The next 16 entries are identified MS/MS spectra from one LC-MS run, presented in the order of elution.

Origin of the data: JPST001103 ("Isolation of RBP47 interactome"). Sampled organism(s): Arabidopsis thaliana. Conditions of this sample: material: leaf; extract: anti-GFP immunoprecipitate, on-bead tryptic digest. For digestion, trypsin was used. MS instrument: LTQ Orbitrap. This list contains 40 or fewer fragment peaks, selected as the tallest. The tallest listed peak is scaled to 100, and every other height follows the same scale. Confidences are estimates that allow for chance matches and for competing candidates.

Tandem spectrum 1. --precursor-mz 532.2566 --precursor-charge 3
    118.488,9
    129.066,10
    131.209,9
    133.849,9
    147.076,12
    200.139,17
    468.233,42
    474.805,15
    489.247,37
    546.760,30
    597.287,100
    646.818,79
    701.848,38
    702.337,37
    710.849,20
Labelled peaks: a_2+ at 147.076, internal-KA at 200.139, y_9++ at 489.247, y_10++ at 546.760, y_11++ at 597.287, y_12++ at 646.818, y_13-H2O++ at 701.848, y_13-NH3++ at 702.337, y_13++ at 710.849
Candidate: SSQVTDTSANKAEEK [0.90]

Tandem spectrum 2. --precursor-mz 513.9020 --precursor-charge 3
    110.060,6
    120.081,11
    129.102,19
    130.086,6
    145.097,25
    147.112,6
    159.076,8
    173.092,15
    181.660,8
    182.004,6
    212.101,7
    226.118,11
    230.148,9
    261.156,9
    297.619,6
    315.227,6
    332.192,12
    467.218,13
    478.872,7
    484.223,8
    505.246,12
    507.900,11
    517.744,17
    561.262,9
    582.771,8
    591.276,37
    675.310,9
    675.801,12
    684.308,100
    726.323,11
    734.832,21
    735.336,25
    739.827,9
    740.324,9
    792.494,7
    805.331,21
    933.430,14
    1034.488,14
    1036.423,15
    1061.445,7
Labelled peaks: Imm-F at 120.081, y_1-H2O+ at 129.102, y_1-NH3+ at 130.086, a_2+ at 145.097, y_1+ at 147.112, internal-TG at 159.076, b_2+ at 173.092, b_3-H2O+ at 212.101, internal-TK at 230.148, y_2+ at 261.156, y_3+ at 332.192, y_8++ at 467.218, p-H2O+++ at 507.900, y_9++ at 517.744, y_5+ at 561.262, y_10-NH3++ at 582.771, y_10++ at 591.276, y_12-H2O++ at 675.310, y_12-NH3++ at 675.801, y_12++ at 684.308, y_13-NH3++ at 726.323, y_13++ at 734.832, y_13++ isotope at 735.336, y_7+ at 805.331, y_8+ at 933.430, y_9+ at 1034.488
Candidate: ATGEFTKDENDANK [0.99]

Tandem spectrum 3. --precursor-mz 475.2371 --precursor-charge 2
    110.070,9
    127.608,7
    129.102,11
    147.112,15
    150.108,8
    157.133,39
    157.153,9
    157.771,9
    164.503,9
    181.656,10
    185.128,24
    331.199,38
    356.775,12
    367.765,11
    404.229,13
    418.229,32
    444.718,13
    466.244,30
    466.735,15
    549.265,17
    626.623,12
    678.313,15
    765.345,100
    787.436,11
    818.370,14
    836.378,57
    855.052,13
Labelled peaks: y_1-H2O+ at 129.102, y_1+ at 147.112, a_2+ at 157.133, b_2+ at 185.128, y_3+ at 331.199, y_4+ at 418.229, y_5+ at 549.265, y_6+ at 678.313, y_7+ at 765.345, y_8-H2O+ at 818.370, y_8+ at 836.378
Candidate: IASEMSPSK [0.99]

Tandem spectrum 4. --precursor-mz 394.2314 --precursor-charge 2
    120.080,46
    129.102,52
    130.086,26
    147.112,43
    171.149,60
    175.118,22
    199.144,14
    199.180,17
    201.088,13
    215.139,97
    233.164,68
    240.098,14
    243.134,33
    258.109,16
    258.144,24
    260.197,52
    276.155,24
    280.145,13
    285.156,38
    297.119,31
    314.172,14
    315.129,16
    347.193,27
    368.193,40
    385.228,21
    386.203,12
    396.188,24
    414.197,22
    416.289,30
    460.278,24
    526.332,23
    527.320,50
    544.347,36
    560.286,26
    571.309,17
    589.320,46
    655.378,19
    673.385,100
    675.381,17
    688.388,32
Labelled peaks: y_1-H2O+ at 129.102, y_1-NH3+ at 130.086, y_1+ at 147.112, a_2+ at 171.149, b_2+ at 199.144, y_2-H2O+ at 258.144, y_2+ at 276.155, internal-ELA at 314.172, y_3+ at 347.193, p-H2O++ at 385.228, y_4+ at 460.278, y_5-H2O+ at 571.309, y_5+ at 589.320, y_6+ at 688.388
Candidate: VVELAEK [0.99]

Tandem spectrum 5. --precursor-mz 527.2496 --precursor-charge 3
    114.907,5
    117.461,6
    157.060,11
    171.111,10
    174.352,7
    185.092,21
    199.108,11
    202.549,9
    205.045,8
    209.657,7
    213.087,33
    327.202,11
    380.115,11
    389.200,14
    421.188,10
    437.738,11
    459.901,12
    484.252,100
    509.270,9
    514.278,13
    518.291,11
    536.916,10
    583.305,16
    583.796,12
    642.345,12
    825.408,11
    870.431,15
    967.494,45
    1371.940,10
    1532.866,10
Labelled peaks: internal-DP-CO at 185.092, internal-PT at 199.108, internal-DP at 213.087, y_12+++ at 459.901, y_8++ at 484.252, y_4+ at 514.278, y_10++ at 583.305, y_5+ at 642.345, y_7+ at 870.431, y_8+ at 967.494
Candidate: SDPDPTPEVQTHTR [0.90]

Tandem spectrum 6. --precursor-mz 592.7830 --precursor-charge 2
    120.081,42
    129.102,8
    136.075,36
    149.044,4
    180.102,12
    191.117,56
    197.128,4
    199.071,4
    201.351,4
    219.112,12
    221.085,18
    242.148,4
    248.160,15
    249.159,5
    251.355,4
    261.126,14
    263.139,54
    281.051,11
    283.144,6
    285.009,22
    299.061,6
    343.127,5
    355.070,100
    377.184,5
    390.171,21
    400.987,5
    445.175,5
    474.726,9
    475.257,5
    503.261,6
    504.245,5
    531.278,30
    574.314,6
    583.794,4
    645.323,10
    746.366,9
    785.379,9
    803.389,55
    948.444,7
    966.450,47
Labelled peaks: Imm-F at 120.081, y_1-H2O+ at 129.102, Imm-Y at 136.075, a_2+ at 191.117, b_2+ at 219.112, y_2+ at 248.160, y_9-H2O++ at 474.726, y_5+ at 531.278, y_6+ at 645.323, y_7+ at 746.366, y_8-H2O+ at 785.379, y_8+ at 803.389, y_9-H2O+ at 948.444, y_9+ at 966.450
Candidate: AFYGTNPADTK [0.99]

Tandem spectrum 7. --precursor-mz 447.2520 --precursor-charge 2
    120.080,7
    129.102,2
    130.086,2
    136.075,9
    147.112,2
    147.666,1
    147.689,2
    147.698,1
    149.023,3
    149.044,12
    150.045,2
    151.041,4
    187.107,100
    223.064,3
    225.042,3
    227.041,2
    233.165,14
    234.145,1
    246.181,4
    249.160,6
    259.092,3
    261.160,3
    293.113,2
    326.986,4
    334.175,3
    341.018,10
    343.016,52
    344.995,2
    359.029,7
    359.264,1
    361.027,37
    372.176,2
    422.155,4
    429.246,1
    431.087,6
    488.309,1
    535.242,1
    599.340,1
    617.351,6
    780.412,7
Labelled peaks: y_1-H2O+ at 129.102, y_1-NH3+ at 130.086, Imm-Y at 136.075, y_1+ at 147.112, y_2+ at 246.181, a_2+ at 249.160, y_3+ at 359.264, y_4+ at 488.309, b_4+ at 535.242, y_5-H2O+ at 599.340, y_5+ at 617.351, y_6+ at 780.412
Candidate: LYEEIVK [0.85]

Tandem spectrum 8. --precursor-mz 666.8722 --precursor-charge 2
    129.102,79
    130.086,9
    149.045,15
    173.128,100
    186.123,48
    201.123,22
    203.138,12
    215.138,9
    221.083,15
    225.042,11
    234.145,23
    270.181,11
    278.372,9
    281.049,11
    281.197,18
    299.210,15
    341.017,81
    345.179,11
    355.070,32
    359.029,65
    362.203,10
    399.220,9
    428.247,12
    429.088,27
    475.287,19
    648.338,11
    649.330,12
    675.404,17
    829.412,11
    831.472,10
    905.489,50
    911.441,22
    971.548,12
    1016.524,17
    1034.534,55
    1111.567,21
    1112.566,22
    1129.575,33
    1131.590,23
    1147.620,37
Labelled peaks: y_1-H2O+ at 129.102, y_1-NH3+ at 130.086, b_2+ at 186.123, y_2+ at 234.145, b_3-H2O+ at 281.197, b_3+ at 299.210, y_3-NH3+ at 345.179, y_3+ at 362.203, b_4+ at 428.247, y_4+ at 475.287, y_6+ at 675.404, y_8+ at 905.489, b_9+ at 971.548, y_9-H2O+ at 1016.524, y_9+ at 1034.534, y_10+ at 1147.620
Candidate: GKLETESLLQSK [0.99]

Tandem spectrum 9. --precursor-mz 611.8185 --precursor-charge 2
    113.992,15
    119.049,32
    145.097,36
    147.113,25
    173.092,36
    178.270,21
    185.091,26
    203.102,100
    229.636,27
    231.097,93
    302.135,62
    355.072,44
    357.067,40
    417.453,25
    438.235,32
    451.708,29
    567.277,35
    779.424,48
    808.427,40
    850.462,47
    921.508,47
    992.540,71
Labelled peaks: y_1+ at 147.113, a_2+ at 203.102, b_2+ at 231.097, b_3+ at 302.135, y_4+ at 438.235, y_7+ at 779.424, y_8+ at 850.462, y_9+ at 921.508, y_10+ at 992.540
Candidate: TEAAAEIVFSGK [0.99]

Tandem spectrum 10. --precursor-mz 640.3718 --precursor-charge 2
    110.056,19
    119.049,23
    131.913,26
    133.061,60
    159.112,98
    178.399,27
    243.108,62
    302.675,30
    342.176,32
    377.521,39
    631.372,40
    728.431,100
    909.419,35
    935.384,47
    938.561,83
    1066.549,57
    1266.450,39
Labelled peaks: b_2+ at 243.108, b_3+ at 342.176, y_6+ at 631.372, y_7+ at 728.431, y_9+ at 938.561
Candidate: QNVPLPAAITQK [0.90]

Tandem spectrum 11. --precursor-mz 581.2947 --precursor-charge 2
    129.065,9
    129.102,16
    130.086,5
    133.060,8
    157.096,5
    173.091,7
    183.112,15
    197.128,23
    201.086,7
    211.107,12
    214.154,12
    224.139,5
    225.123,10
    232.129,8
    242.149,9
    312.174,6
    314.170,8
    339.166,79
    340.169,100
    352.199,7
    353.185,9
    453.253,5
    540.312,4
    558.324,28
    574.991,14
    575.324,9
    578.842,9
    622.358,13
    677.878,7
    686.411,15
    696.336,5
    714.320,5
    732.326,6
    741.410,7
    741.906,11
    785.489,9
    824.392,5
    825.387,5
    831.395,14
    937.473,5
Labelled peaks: y_2+ at 133.060, a_2+ at 173.091, b_2+ at 201.086, y_3+ at 232.129, b_3+ at 314.170, b_7+ at 732.326, b_8+ at 831.395
Candidate: AEIMASEVVVGG [0.90]

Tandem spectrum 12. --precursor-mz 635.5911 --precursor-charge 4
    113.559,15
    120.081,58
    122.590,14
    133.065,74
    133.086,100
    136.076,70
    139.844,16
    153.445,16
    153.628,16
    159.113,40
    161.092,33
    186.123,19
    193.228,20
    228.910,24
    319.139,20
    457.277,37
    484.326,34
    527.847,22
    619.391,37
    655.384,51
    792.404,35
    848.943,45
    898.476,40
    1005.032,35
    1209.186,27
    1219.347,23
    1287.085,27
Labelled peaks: Imm-F at 120.081, y_2-H2O+ at 186.123, b_3+ at 319.139, y_5+ at 457.277, y_7+ at 655.384, y_15++ at 792.404, y_16++ at 848.943, y_17++ at 898.476, y_19++ at 1005.032
Candidate: FGNLVNVVIPRPNPDHDPTPGVGK [0.90]

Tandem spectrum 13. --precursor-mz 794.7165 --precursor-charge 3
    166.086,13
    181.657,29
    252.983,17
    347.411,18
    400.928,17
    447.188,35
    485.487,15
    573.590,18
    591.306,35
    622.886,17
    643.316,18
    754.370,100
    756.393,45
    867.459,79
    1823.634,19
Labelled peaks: b_4+ at 447.188, y_5+ at 591.306, b_6+ at 643.316, y_6+ at 754.370, b_7+ at 756.393, y_7+ at 867.459
Candidate: VM(+15.99)AEPVLAEEDSEVLYSETVR [0.90]

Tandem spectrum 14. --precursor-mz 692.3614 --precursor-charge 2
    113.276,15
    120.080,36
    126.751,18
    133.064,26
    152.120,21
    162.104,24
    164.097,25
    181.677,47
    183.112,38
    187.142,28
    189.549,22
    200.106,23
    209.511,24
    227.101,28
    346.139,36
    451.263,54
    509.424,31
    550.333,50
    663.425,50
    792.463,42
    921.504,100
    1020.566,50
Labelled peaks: Imm-F at 120.080, b_3-H2O+ at 346.139, y_3+ at 451.263, y_4+ at 550.333, y_5+ at 663.425, y_6+ at 792.463, y_7+ at 921.504, y_8+ at 1020.566
Candidate: FSEVEELVYLR [0.99]

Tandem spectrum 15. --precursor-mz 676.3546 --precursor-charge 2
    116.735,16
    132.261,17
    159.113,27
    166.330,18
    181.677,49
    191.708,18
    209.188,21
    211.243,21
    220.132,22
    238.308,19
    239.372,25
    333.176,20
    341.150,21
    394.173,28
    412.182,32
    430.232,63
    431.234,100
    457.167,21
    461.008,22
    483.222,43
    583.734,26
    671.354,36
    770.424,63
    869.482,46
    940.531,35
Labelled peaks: b_3+ at 341.150, b_4-H2O+ at 394.173, b_4+ at 412.182, b_5+ at 483.222, y_5+ at 671.354, y_6+ at 770.424, y_7+ at 869.482, y_8+ at 940.531
Candidate: (-17.03)-QQTAAVVFFTTR [0.90]

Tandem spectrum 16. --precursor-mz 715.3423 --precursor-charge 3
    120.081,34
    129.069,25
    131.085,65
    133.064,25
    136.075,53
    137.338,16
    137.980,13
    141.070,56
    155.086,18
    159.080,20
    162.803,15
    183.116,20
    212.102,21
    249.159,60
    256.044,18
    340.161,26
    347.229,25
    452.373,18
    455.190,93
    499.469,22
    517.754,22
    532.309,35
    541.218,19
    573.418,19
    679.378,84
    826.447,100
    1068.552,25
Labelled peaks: Imm-F at 120.081, Imm-Y at 136.075, internal-PN at 212.102, a_2+ at 249.159, internal-PNQ at 340.161, y_3+ at 347.229, internal-PNQD at 455.190, y_5+ at 532.309, y_6+ at 679.378, y_7+ at 826.447, y_9+ at 1068.552
Candidate: LYPNQDPTM(+15.99)NQFFANSLK [0.90]